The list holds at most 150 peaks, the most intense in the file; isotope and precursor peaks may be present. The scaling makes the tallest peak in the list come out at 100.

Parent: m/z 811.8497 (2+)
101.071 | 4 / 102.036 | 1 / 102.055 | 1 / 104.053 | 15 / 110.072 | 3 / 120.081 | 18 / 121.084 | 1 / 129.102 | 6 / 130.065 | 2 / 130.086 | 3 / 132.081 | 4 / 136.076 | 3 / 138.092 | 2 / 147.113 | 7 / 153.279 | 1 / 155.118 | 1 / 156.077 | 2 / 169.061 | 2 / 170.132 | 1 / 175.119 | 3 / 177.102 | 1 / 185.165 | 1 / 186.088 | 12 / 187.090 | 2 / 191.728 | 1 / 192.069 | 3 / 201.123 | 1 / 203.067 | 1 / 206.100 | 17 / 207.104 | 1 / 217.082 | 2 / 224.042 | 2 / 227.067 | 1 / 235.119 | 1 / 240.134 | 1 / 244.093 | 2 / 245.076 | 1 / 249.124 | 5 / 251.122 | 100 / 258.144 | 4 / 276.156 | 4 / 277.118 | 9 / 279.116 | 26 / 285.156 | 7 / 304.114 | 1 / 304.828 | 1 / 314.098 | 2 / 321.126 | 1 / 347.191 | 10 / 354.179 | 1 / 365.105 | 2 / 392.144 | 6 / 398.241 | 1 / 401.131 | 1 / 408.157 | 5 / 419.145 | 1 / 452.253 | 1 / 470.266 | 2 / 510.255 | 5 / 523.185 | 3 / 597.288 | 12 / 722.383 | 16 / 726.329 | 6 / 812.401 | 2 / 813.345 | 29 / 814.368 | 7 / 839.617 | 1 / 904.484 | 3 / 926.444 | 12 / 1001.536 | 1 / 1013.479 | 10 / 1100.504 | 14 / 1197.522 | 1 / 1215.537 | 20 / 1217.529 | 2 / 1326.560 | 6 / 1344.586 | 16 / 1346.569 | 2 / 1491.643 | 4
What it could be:
1. MFQ[Deamidated]DSSLSESYAEK | 0.99
Modified residues: deamidation on Q3 | Theoretical neutral mass: 1621.6818 Da | Precursor error: +1.9 ppm | Explained intensity: 69% | Cleavages seen: 12 of 13 | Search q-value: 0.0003 | From protein: Glycerol kinase (glpK, P18157) | Taxon: Bacillus subtilis | Order taken from the database: L7-S8
Fragment annotation: 251.122 = a2, 279.116 = b2, 1215.537 = y11, 120.081 = imm(F), 1344.586 = y12, 104.053 = imm(M), 1100.504 = y10, 926.444 = y8, 597.288 = y5, 347.191 = y3, 1013.479 = y9, 277.118 = int. FQ[Deamidated], 147.113 = y1, 1326.560 = y12-18, 392.144 = int. FQ[Deamidated]D, 129.102 = y1-18, 726.329 = y6, 249.124 = int. FQ[Deamidated]-28, 510.255 = y4, 408.157 = b3, 276.156 = y2, 258.144 = y2-18, 1491.643 = y13, 136.076 = imm(Y), 523.185 = b4, 130.086 = y1-17, 217.082 = int. SE, 201.123 = int. SL, 245.076 = int. Q[Deamidated]D, 121.084 = imm(F) iso1, 203.067 = int. DS, 1197.522 = y11-18, 304.114 = int. SES, 102.055 = imm(E)

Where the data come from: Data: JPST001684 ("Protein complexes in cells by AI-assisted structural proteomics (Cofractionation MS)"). Source organism: Bacillus subtilis subsp. subtilis str. 168. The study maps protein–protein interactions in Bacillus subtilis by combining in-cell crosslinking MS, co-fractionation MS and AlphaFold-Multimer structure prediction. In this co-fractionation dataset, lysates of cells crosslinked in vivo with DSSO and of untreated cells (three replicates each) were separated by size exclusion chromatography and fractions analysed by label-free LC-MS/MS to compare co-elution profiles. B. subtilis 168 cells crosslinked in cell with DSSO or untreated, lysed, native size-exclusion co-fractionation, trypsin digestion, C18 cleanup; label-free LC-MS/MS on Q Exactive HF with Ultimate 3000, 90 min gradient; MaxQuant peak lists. Conditions of this sample: strain: 168. The digesting enzyme was trypsin.